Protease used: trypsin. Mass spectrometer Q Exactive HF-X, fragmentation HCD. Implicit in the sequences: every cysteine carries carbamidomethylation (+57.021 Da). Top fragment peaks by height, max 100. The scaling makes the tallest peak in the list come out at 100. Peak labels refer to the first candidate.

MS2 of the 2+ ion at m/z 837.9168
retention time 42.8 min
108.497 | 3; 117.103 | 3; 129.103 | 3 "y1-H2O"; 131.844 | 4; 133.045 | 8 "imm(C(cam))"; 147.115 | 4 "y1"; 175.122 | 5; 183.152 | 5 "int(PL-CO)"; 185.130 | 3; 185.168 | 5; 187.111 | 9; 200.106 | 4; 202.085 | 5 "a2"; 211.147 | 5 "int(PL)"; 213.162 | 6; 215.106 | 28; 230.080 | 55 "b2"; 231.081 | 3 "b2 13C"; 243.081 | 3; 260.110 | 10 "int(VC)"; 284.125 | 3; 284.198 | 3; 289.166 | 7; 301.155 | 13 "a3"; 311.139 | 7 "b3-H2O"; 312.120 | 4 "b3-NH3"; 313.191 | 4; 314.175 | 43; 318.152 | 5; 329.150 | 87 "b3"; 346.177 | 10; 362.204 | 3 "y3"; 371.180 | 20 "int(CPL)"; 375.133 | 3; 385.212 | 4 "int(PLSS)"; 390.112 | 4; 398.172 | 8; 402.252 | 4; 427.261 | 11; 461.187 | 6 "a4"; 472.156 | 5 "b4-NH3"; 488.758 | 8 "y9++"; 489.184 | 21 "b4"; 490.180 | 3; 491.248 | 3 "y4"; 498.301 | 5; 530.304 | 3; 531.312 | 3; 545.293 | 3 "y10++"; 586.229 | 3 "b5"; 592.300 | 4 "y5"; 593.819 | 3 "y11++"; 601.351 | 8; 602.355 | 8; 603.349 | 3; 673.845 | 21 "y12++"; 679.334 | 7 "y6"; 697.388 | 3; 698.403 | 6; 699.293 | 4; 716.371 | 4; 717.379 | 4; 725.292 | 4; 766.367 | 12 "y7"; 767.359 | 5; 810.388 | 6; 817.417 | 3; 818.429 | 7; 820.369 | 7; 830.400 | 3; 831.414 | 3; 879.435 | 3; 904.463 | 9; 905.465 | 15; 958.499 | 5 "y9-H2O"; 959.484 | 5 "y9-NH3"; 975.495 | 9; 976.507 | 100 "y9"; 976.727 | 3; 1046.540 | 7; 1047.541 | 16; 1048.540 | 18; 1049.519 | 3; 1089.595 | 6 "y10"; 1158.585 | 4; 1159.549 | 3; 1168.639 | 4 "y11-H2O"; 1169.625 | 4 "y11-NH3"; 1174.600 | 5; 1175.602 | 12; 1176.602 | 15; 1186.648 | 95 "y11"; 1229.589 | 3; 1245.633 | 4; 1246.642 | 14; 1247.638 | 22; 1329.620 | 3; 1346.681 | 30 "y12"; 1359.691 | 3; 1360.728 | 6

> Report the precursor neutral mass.
From (m/z − 1.00728) × 2 we get 1673.819 Da.

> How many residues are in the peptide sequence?
Peptide length = 15 residues.

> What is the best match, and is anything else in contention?
* NDVCPLPLSSTENTK (confidence 99%)
Likely also present: DVVIAQAASTDAQINR (2+), giving 175.122 y1; 215.106 b2; 289.166 y2; 314.175 b3; 402.252 y3; 427.261 b4; 498.301 b5; 601.351 y5; 904.463 y8; 975.495 y9; 1046.540 y10; 1174.600 y11; 1245.633 y12